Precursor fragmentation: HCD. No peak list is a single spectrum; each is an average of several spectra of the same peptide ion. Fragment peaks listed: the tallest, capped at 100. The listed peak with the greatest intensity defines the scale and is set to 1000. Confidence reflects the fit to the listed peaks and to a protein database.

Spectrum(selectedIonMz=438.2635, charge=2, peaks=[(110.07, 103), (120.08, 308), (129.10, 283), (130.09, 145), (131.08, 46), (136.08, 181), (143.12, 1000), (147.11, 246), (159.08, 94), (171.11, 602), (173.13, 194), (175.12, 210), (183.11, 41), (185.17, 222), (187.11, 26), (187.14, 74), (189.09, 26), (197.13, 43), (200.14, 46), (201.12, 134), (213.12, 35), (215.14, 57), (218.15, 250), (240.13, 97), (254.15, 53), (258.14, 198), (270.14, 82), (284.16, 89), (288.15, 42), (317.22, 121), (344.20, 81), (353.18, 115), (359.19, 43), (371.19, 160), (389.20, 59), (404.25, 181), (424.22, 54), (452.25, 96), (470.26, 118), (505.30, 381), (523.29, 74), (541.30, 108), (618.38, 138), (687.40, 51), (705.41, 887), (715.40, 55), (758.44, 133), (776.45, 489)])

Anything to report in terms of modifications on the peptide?
No reportable modification.

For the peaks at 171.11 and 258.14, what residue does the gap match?
The residue mass of serine (S) is 87.03, which matches the gap of 87.03.

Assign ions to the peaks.
147.11 y1 +K
218.15 y2 +A
317.22 y3 +V
404.25 y4 +S
505.30 y5 +T
618.38 y6 +L
705.41 y7 +S
776.45 y8 +A
171.11 b2 +VA
258.14 b3 +S
129.10 y1-H2O
130.09 y1-NH3
200.14 y2-H2O
201.12 y2-NH3
687.40 y7-H2O
344.20 y7-H2O++
758.44 y8-H2O
240.13 b3-H2O
541.30 b6-H2O
143.12 a2
131.08 AS-CO internal
159.08 AS internal
187.11 SV internal
187.14 LT-CO internal
189.09 TS internal
197.13 LT-H2O internal
215.14 LT internal
270.14 TSV-H2O internal
288.15 TSV internal
359.19 TSVA internal
389.20 SLTS internal

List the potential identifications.
VASLTSVAK
Conf.: 99%